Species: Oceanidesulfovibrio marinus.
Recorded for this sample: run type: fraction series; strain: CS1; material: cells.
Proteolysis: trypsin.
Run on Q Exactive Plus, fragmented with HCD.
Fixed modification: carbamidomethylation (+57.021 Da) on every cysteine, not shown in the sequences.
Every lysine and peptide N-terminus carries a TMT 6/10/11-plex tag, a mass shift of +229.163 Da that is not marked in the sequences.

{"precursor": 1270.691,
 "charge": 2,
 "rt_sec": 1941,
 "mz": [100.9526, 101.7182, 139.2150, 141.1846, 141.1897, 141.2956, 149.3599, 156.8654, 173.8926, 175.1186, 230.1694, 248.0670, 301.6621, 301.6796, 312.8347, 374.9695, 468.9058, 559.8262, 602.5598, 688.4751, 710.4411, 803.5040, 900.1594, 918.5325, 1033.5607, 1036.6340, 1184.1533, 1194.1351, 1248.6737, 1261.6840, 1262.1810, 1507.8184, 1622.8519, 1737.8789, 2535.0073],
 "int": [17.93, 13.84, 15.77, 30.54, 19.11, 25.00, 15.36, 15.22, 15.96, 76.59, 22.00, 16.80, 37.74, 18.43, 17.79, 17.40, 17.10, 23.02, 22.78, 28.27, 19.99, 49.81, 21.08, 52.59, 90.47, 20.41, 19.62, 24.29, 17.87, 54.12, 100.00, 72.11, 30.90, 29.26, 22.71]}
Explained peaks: {"175.1186": "y1", "230.1694": "cleaved tag", "688.4751": "b2", "710.4411": "y6", "803.5040": "b3", "918.5325": "b4", "1033.5607": "b5", "1036.6340": "y9", "1261.6840": "precursor-H2O^2", "1262.1810": "precursor-NH3^2", "1507.8184": "y14", "1622.8519": "y15", "1737.8789": "y16"}
ID: TKDDDTGSPEVQVALLTHR
Confidence: high, 90%
Modifications: only the fixed ones
Chemical formula: C103[13C]8H184N28[15N]2O37
Share of listed intensity explained: 59%
Bond coverage: 7 of 18
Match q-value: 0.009
Protein match: Small ribosomal subunit protein uS15 (rpsO, A0A6P1ZGZ9)
Location: 17-35
Organism: Oceanidesulfovibrio marinus
Measured neutral mass: 2539.367 Da